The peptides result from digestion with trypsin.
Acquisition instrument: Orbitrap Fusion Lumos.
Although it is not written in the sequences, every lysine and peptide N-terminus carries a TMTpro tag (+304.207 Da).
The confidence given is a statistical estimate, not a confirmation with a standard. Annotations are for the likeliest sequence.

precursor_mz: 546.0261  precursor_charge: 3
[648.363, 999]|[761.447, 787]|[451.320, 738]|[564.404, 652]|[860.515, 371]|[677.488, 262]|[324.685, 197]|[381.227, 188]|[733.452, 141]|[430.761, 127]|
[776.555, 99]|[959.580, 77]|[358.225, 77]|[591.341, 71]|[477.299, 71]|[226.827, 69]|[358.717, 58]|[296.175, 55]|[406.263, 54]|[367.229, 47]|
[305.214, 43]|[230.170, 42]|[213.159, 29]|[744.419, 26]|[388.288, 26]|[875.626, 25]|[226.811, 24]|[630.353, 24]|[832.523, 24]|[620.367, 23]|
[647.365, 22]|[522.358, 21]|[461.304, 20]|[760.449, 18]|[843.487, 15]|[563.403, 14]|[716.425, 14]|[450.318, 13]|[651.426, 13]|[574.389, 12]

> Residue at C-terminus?
It is lysine (K).

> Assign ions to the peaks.
m/z 451.320: y1
m/z 564.404: y2
m/z 677.488: y3
m/z 776.555: y4
m/z 875.626: y5
m/z 406.263: b1
m/z 477.299: b2
m/z 591.341: b3
m/z 648.363: b4
m/z 761.447: b5
m/z 860.515: b6
m/z 959.580: b7
m/z 630.353: b4-H2O
m/z 744.419: b5-NH3
m/z 843.487: b6-NH3
m/z 620.367: a4
m/z 733.452: a5
m/z 832.523: a6
m/z 213.159: internal IV
m/z 305.214: cleaved tag

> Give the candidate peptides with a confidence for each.
TANGIVVLIK
Reliability: firm